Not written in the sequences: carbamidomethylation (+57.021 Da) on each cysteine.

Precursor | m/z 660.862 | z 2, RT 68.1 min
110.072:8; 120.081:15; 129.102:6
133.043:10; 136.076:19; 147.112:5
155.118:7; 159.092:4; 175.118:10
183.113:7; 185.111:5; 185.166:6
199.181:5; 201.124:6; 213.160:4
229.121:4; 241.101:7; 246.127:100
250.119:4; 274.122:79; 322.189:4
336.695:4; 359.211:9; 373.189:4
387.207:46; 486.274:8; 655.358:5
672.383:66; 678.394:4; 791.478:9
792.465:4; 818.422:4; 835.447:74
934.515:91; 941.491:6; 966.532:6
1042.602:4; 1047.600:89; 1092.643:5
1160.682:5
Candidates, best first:
- CLIVYPWTLR (99%)
Chemical formula: C63H97N15O14S; Calculated mass: 1319.7060 Da; Share of listed intensity explained: 83%; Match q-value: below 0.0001
Fragment ions: a_1 at 133.043 | imm Y at 136.076 | imm W at 159.092 | y_1 at 175.118 | int IV-28 at 185.166 | int IV at 213.160 | a_2 at 246.127 | b_2 at 274.122 | y_5(2+) at 336.695 | a_3 at 359.211 | b_3 at 387.207 | b_4 at 486.274 | y_5-17 at 655.358 | y_5 at 672.383 | y_6-17 at 818.422 | y_6 at 835.447 | y_7 at 934.515 | y_8 at 1047.600 | y_9 at 1160.682

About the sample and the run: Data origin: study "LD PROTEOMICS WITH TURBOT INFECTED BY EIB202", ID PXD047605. Sample species: Scophthalmus maximus. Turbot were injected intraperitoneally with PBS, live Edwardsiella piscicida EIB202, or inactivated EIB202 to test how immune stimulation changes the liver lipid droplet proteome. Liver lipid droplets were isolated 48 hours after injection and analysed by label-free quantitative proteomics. Liver homogenised in sucrose buffer, lipid droplets purified by ultracentrifugation and washing, proteins extracted; 4D label-free LC-MS/MS on Q Exactive HF. Proteolysis was carried out with trypsin. The instrument was Q Exactive HF, and the fragmentation method was HCD.